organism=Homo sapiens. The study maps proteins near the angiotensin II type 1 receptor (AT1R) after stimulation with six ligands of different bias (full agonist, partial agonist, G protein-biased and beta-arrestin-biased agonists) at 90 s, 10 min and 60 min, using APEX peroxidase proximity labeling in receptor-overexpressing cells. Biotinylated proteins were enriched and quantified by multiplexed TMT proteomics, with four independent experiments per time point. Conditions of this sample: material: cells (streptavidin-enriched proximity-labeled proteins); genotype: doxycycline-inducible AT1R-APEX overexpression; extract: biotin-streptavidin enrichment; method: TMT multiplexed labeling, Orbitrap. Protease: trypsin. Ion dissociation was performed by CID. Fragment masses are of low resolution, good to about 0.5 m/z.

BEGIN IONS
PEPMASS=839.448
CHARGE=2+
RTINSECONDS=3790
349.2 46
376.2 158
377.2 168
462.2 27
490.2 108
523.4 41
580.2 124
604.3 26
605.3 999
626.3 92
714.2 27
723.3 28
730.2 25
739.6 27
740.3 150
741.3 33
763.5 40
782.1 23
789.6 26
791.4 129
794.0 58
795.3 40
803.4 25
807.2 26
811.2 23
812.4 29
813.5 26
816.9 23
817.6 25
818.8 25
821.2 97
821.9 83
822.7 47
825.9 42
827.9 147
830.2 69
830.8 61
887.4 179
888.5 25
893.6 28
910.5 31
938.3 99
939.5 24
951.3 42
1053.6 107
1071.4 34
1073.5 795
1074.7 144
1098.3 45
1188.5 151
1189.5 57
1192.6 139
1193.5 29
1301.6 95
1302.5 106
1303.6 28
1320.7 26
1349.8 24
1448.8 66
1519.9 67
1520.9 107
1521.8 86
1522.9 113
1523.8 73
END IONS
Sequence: [+229.1629]-FIDWFC[+57.0215]GFK[+229.1629]
Estimated confidence: confident
Modified residues: a TMT 6/10/11-plex tag on the N-terminus, carbamidomethylation on C6 and a TMT 6/10/11-plex tag on K9 | Chemical formula: C77[13C]8H118N14[15N]2O17S | Cleavages seen: 8 of 8 | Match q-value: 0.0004 | Protein match: Sodium/myo-inositol cotransporter (SLC5A3, P53794) | Residues: 657-665 | Precursor neutral mass: 1676.881 Da
Peak identities: 349.2: a1, 376.2: y1, 377.2: b1, 462.2: a2, 490.2: b2, 523.4: y2, 580.2: y3, 605.3: b3, 723.3: y4-NH3, 740.3: y4, 741.3: y4 13C, 763.5: a4, 791.4: b4, 887.4: y5, 888.5: y5 13C, 910.5: a5, 938.3: b5, 939.5: b5 13C, 1073.5: y6, 1074.7: y6 13C, 1098.3: b6, 1188.5: y7, 1189.5: y7 13C, 1301.6: y8, 1302.5: b8, 1303.6: b8 13C